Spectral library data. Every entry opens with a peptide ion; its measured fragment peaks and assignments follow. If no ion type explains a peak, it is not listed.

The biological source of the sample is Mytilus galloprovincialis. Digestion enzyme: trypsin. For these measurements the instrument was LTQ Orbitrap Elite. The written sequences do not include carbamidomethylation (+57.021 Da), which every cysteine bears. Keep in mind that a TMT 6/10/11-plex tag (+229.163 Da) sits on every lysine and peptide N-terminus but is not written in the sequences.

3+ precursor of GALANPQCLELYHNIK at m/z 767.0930
110.071 21 imm(H)
133.043 4 imm(C(cam))
136.076 7 imm(Y)
226.119 12 PQ internal
230.170 21 tag ion
252.109 4 HN internal
301.129 5 YH internal
330.234 4 a2
358.229 11 b2
376.275 18 y1
386.151 4 PQC internal
403.165 4 CLE internal
443.319 5 a3
471.312 18 b3
489.359 17 y2
542.350 29 b4
603.403 39 y3
628.278 4 PQCLE internal
628.396 10 a5
656.393 100 b5
740.461 32 y4
881.506 15 b7
903.524 20 y5
1016.610 6 y6
1041.541 8 b8
1145.646 10 y7
1154.613 5 b9
1283.663 13 b10
1396.737 7 b11
1418.767 4 y9
Probability correct: 99%